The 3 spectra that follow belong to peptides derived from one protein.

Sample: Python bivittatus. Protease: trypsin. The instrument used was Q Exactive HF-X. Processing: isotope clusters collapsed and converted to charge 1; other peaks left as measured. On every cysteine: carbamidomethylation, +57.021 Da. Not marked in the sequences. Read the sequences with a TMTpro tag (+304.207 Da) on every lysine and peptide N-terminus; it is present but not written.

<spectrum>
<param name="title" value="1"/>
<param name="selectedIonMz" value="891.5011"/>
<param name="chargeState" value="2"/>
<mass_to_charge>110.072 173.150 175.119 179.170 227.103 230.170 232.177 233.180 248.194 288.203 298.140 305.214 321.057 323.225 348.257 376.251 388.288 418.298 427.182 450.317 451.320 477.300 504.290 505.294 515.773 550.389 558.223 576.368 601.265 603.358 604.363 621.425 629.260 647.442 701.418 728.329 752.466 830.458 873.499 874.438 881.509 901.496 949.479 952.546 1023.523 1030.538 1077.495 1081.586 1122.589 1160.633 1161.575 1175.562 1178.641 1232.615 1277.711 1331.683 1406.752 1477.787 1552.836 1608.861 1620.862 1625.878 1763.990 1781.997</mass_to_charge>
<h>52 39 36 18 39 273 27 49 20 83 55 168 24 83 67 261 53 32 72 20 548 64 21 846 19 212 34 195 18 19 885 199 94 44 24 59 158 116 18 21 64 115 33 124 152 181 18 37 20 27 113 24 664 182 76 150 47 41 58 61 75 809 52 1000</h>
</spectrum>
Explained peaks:
m/z 451.320: y1
m/z 550.389: y2
m/z 621.425: y3
m/z 752.466: y4
m/z 881.509: y5
m/z 952.546: y6
m/z 1081.586: y7
m/z 1178.641: y8
m/z 1277.711: y9
m/z 1406.752: y10
m/z 376.251: b1
m/z 505.294: b2
m/z 604.363: b3
m/z 701.418: b4
m/z 830.458: b5
m/z 901.496: b6
m/z 1030.538: b7
m/z 1161.575: b8
m/z 1232.615: b9
m/z 1331.683: b10
m/z 1160.633: y8-H2O
m/z 348.257: a1
m/z 477.300: a2
m/z 576.368: a3
m/z 873.499: a6
m/z 1781.997: precursor
m/z 227.103: internal PE
m/z 298.140: internal PEA
m/z 427.182: internal PEAE
m/z 558.223: internal PEAEM
m/z 629.260: internal PEAEMA
m/z 305.214: tag ion
Best candidate: AEVPEAEMAVK (0.99)

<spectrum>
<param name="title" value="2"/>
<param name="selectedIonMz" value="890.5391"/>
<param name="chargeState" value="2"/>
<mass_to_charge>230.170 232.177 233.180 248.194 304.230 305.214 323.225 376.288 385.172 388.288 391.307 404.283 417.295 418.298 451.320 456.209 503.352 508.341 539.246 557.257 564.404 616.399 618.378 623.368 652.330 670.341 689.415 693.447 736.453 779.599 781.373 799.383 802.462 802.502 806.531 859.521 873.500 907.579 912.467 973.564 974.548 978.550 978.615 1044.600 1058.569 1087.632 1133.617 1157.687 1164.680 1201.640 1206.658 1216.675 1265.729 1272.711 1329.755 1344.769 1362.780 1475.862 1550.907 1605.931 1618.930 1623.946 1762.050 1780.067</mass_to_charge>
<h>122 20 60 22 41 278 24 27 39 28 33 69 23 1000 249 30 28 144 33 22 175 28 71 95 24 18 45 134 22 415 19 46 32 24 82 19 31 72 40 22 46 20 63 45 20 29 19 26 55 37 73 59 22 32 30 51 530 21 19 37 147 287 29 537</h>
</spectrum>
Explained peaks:
m/z 451.320: y1
m/z 564.404: y2
m/z 693.447: y3
m/z 806.531: y4
m/z 907.579: y5
m/z 978.615: y6
m/z 1164.680: y8
m/z 1265.729: y9
m/z 1362.780: y10
m/z 418.298: b1
m/z 616.399: b3
m/z 802.462: b5
m/z 873.500: b6
m/z 974.548: b7
m/z 1087.632: b8
m/z 1216.675: b9
m/z 1329.755: b10
m/z 1344.769: y10-H2O
m/z 1780.067: precursor
m/z 385.172: internal PTGE
m/z 456.209: internal PTGEA
m/z 557.257: internal PTGEAT
m/z 305.214: tag ion
Best candidate: IPTGEATLELK (0.99)

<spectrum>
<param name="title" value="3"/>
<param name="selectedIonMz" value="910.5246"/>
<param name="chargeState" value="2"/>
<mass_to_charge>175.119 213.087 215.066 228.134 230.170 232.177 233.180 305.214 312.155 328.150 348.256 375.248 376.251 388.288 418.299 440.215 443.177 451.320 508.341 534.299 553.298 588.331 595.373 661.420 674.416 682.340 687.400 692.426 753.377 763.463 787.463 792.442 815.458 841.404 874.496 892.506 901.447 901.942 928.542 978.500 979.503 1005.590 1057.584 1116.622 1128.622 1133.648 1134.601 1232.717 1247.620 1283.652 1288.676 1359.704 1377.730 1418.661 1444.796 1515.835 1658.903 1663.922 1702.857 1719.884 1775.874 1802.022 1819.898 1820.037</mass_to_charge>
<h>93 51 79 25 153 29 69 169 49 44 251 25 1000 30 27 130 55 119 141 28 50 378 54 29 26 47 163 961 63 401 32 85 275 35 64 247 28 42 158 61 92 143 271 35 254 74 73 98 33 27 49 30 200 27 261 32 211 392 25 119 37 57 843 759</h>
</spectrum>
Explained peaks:
m/z 451.320: y1
m/z 508.341: y2
m/z 595.373: y3
m/z 692.426: y4
m/z 763.463: y5
m/z 892.506: y6
m/z 1005.590: y7
m/z 1133.648: y8
m/z 1232.717: y9
m/z 1444.796: y11
m/z 376.251: b1
m/z 588.331: b3
m/z 687.400: b4
m/z 815.458: b5
m/z 928.542: b6
m/z 1057.584: b7
m/z 1128.622: b8
m/z 674.416: y4-H2O
m/z 874.496: y6-H2O
m/z 1116.622: y8-NH3
m/z 348.256: a1
m/z 787.463: a5
m/z 1820.037: precursor
m/z 213.087: internal PD
m/z 228.134: internal VQ
m/z 312.155: internal PDV
m/z 440.215: internal PDVQ
m/z 553.298: internal PDVQI
m/z 682.340: internal PDVQIE
m/z 305.214: tag ion
Best candidate: APDVQIEAPSGK (0.99)

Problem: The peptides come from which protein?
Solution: Protein AHNAK2 isoform X1 (AHNAK2, A0A9F5IB33).